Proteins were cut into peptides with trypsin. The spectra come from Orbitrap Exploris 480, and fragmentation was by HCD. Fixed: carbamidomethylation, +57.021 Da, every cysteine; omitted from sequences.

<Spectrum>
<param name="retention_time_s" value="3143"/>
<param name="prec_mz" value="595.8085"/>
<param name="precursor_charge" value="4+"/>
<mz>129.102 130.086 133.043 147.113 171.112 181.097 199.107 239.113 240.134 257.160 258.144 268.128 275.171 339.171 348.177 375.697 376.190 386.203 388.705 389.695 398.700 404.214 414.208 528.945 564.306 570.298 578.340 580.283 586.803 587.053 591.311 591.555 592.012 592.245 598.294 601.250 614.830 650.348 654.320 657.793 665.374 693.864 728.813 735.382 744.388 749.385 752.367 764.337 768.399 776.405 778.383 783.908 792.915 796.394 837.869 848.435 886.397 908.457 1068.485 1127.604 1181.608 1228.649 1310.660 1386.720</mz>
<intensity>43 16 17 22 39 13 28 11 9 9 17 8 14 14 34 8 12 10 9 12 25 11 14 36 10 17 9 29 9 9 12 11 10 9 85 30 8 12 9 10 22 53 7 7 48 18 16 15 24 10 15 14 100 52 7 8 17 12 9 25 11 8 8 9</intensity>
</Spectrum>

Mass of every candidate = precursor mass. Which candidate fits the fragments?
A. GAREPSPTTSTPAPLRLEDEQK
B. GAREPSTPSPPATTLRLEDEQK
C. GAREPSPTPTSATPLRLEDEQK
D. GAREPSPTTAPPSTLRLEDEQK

Candidate C: GAREPSPTPTSATPLRLEDEQK.

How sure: 99%
Annotation:
129.10  y1-H2O
130.09  y1-NH3
147.11  y1
171.11  int(PT-CO)
181.10  int(PT-H2O)
199.11  int(PT)
257.16  y2-H2O
258.14  y2-NH3
275.17  y2
339.17  b7-H2O²⁺
348.18  b7²⁺
386.20  y3-H2O
389.70  b8-H2O²⁺
398.70  b8²⁺
404.21  y3
414.21  b4
528.95  y14³⁺
564.31  y9²⁺
570.30  a6
580.28  b6-H2O
591.31  prec-H2O⁴⁺
591.56  prec-NH3⁴⁺
598.29  b6
614.83  y10²⁺
650.35  y11²⁺
693.86  y12²⁺
735.38  y13-H2O²⁺
744.39  y13²⁺
768.40  a8
778.38  b8-H2O
783.91  y14-H2O²⁺
792.92  y14²⁺
796.39  b8
1127.60  y9
1228.65  y10
1386.72  y12